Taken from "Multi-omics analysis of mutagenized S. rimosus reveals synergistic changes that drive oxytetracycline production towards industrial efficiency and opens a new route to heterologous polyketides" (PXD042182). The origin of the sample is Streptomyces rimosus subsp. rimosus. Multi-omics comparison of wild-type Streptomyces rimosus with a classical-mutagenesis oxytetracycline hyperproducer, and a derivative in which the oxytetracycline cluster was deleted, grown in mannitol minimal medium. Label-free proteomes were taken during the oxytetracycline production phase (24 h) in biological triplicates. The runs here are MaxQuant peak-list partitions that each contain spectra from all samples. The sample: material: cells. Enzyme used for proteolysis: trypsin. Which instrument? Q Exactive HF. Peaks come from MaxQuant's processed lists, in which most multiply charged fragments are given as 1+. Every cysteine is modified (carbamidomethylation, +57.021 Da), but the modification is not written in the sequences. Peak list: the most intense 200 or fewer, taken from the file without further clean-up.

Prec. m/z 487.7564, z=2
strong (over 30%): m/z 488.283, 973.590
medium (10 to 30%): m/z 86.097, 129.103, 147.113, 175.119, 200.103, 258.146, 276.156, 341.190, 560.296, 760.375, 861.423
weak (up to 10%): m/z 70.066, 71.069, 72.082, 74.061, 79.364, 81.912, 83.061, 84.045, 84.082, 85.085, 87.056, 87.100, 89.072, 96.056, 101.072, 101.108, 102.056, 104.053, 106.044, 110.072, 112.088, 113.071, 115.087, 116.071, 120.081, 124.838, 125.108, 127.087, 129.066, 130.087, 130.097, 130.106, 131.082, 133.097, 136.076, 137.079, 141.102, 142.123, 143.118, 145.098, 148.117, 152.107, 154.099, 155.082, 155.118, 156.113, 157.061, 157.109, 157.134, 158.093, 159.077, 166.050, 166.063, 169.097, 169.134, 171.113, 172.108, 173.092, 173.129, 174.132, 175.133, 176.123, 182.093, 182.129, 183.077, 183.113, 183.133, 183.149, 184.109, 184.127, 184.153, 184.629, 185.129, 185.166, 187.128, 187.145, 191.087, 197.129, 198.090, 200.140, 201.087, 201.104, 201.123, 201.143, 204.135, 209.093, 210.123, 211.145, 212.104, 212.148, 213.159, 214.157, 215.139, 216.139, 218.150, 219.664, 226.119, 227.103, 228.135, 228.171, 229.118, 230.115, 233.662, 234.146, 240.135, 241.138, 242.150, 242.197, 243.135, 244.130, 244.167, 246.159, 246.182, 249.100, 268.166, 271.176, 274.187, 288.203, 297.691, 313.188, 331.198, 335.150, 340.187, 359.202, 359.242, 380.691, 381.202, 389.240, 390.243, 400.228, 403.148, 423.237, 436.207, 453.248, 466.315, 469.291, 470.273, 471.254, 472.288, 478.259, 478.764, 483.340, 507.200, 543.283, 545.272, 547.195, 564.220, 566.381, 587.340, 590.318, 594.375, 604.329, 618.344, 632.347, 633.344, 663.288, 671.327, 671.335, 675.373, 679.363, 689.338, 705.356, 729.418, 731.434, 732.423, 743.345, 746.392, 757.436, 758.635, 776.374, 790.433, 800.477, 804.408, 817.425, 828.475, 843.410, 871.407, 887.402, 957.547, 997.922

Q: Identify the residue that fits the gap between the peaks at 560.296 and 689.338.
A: Observed 129.042, residue mass 129.043, matched to glutamate (E).

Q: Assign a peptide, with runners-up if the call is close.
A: LTAEHFTR
Reliability: 99%
Other contenders: n/a

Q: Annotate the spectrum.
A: {"74.061": "imm(T)", "84.045": "imm(E-H2O)", "86.097": "imm(L/I)", "87.100": "imm(L/I) M+1", "102.056": "imm(E)", "110.072": "imm(H)", "112.088": "imm(R-NH3)", "120.081": "imm(F)", "157.109": "y1-H2O", "158.093": "y1-NH3", "175.119": "y1", "176.123": "y1 M+1", "187.145": "a2", "197.129": "b2-H2O", "215.139": "b2", "268.166": "b3-H2O", "380.691": "y6++", "423.237": "y3", "560.296": "y4", "671.327": "y5-H2O", "689.338": "y5", "743.345": "y6-NH3", "760.375": "y6", "843.410": "y7-H2O", "861.423": "y7"}

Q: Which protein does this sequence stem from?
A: Maltose ABC transporter periplasmic protein (SRIMR7_38225, A0ABY3ZE16), residues 72 to 79.